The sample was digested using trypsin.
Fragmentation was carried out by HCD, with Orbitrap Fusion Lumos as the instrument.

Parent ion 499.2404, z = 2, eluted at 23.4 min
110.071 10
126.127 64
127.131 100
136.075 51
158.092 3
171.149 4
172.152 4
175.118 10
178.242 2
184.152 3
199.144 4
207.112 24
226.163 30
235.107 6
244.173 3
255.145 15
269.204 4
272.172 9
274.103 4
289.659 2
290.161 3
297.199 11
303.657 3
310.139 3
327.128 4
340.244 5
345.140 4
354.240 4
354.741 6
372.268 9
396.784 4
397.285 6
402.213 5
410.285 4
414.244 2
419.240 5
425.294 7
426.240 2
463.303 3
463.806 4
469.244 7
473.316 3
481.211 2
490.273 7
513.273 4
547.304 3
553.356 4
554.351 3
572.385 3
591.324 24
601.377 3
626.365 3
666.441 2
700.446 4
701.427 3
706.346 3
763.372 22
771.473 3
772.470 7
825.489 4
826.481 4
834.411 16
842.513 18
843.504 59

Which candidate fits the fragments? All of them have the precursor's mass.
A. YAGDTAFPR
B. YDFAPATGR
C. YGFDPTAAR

Candidate A, YAGDTAFPR.

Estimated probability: 99%
Marked peaks:
- imm Y, 136.075
- y5, 591.324
- a2, 207.112
- y7, 763.372
- y8, 834.411
- y2-NH3, 255.145
- y1, 175.118
- y2, 272.172
- y4, 490.273
- b2, 235.107
- y3-NH3, 402.213
- y3, 419.240
- internal AGDT, 345.140
- internal GDT, 274.103
- y6, 706.346
- y1-NH3, 158.092